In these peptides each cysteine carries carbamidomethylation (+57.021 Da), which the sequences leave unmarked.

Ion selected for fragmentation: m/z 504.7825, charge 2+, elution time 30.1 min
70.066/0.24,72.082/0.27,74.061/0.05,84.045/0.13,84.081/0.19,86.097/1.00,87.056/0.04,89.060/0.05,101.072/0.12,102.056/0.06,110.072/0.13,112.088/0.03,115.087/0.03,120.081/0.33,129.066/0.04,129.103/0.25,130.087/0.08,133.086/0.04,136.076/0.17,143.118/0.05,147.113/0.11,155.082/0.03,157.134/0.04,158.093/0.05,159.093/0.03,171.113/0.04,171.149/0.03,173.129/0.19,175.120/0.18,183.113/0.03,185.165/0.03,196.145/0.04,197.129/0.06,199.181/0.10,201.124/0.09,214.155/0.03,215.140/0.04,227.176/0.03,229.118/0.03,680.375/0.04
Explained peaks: y(1) at 175.120; y(6) at 680.375; b(2) at 201.124; y(1)-NH3 at 158.093; b(2)-H2O at 183.113; a(2) at 173.129; int. GI-CO at 143.118; int. GI at 171.113; int. IT-H2O at 197.129; int. IT at 215.140; imm(T) at 74.061; imm(Q-NH3) at 84.045; imm(L/I) at 86.097; imm(Q) at 101.072; imm(R-NH3) at 112.088; imm(F) at 120.081
Suggested sequence: SLQGITSFR
Conf.: fairly confident
Formula: C44H73N13O14
Precursor error: +10.4 ppm
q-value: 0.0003
Protein match: Collagen alpha-2(VI) chain (COL6A2, A0A286XUN7)
Protein's organism: Cavia porcellus
Precursor neutral mass: 1007.550 Da
Residues the ladder does not order: S1-L2, G4-F8

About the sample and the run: Species listed for the study: Rattus norvegicus and Cavia porcellus. Sample conditions: run type: fraction series; material: cochlea (whole tissue); health: healthy; extract: SDS-PAGE in-gel trypsin digest; fraction: gel slice 2. Digestion enzyme: trypsin. Mass spectrometer Q Exactive, fragmentation HCD.